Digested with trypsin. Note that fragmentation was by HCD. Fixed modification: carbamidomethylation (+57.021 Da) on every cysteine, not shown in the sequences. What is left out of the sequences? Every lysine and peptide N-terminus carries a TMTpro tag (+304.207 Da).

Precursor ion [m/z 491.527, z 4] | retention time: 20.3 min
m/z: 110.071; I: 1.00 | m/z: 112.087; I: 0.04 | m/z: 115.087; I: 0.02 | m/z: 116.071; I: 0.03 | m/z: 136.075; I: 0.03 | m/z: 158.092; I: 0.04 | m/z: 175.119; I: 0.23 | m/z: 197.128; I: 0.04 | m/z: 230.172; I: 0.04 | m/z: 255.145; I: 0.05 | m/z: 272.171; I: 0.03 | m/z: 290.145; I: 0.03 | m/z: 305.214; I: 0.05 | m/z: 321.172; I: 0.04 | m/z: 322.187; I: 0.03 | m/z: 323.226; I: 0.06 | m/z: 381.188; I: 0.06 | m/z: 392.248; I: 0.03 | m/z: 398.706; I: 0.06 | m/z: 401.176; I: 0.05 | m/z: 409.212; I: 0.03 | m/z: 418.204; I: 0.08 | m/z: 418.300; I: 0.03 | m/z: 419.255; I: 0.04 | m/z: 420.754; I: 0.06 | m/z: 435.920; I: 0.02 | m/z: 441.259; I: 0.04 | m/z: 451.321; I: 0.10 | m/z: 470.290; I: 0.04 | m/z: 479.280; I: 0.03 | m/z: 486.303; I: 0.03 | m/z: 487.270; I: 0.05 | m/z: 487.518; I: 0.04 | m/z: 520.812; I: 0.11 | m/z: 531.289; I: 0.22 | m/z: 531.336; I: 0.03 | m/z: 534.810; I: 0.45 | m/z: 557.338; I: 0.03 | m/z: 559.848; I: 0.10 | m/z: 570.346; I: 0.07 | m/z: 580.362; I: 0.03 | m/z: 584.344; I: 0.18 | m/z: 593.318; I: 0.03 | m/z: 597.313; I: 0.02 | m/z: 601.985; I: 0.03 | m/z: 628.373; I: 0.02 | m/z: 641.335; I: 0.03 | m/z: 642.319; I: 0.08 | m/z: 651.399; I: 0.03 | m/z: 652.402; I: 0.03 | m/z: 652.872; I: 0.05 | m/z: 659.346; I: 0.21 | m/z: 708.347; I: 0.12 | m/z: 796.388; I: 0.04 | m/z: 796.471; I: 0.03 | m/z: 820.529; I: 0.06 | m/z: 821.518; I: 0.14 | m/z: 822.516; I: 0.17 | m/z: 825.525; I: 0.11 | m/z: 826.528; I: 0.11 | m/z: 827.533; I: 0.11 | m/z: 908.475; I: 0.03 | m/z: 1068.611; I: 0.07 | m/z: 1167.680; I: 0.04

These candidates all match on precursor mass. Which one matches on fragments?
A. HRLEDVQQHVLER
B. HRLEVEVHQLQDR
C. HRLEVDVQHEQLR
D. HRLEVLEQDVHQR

The answer is B, HRLEVEVHQLQDR.

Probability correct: 0.99
Annotation:
- H immonium, 110.07
- R-NH3 immonium, 112.09
- y1-NH3, 158.09
- y1, 175.12
- y2, 290.15
- whole tag, 305.21
- y5-H2O²⁺, 321.17
- y6²⁺, 398.71
- y3-NH3, 401.18
- y3, 418.20
- b4²⁺, 420.75
- b5²⁺, 470.29
- precursor-NH3⁴⁺, 487.27
- precursor-NH3⁴⁺+i, 487.52
- y4, 531.29
- b6²⁺, 534.81
- b2-H2O, 580.36
- b7²⁺, 584.34
- y5-H2O, 641.34
- y5-NH3, 642.32
- b8²⁺, 652.87
- y5, 659.35
- b6, 1068.61
- b7, 1167.68